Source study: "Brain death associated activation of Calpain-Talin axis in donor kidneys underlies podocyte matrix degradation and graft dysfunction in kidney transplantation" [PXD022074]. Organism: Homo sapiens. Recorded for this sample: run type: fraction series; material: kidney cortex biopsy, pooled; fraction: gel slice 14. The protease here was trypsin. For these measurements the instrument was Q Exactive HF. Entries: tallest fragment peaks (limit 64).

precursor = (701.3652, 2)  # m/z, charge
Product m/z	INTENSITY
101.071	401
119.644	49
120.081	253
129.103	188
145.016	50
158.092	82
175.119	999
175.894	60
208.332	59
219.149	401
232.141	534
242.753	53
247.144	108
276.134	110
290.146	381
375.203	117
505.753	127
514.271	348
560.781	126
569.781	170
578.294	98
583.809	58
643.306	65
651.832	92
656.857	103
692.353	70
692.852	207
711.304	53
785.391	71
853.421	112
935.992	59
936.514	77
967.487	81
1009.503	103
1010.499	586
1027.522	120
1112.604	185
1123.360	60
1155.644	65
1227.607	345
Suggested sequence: VFQPQNLREDR (confidence 0.98)
Modifications: none
Formula: C60H96N20O19
Monoisotopic mass: 1400.7161 Da
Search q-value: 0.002
Organism: Homo sapiens
Assigned peaks:
ion	m/z
imm. Q	101.071
imm. F	120.081
y1-NH3	158.092
y1	175.119
a2	219.149
b2	247.144
int FQ	276.134
y2	290.146
b3	375.203
y8-NH3^2	505.753
y8^2	514.271
y9-NH3^2	569.781
y9^2	578.294
y10-NH3^2	643.306
y10^2	651.832
prec-H2O^2	692.353
prec-NH3^2	692.852
y6-NH3	785.391
y8-H2O	1009.503
y8-NH3	1010.499
y8	1027.522
b9	1112.604
b10	1227.607